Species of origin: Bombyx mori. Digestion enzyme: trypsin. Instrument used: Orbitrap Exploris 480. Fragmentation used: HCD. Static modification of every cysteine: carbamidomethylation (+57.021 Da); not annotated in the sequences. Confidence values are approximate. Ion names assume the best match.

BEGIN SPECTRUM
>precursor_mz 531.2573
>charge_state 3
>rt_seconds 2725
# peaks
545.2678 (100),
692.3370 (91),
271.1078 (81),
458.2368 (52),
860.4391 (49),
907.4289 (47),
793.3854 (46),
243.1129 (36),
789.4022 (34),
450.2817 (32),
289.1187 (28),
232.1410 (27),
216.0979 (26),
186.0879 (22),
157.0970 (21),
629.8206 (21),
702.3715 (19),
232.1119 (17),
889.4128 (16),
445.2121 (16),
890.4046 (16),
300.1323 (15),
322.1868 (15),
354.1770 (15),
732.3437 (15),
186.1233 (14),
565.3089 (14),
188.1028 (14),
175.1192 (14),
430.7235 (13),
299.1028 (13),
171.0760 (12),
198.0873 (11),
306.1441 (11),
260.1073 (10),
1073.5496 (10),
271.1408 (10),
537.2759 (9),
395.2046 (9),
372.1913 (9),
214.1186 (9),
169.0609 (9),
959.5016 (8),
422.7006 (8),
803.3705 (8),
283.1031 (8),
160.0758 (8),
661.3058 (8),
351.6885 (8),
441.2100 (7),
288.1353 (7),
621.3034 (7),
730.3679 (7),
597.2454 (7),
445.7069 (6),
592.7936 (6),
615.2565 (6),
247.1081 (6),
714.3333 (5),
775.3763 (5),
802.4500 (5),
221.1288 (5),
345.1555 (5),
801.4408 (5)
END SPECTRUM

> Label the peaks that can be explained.
mz,ion
450.2817,y3 +FRK
565.3089,y4 +D
702.3715,y5 +H
351.6885,y5++
789.4022,y6 +S
395.2046,y6++
860.4391,y7 +A
430.7235,y7++
959.5016,y8 +V
1073.5496,y9 +N
537.2759,y9++
629.8206,y11++ +GQ
171.0760,b1 +(+42.01)-Q
732.3437,b6
803.3705,b7 +A
890.4046,b8 +S
592.7936,y10-NH3++
621.3034,y11-NH3++
615.2565,b5-H2O
306.1441,a2
775.3763,a7
300.1323,internal-GQN
372.1913,internal-NVAS

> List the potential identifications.
1. (+42.01)-QYGQNVASHDFRK: 90%

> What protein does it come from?
Egg-specific protein (693022, Q17219), residues 453 to 465.

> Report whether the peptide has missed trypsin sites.
1 in total, after R12.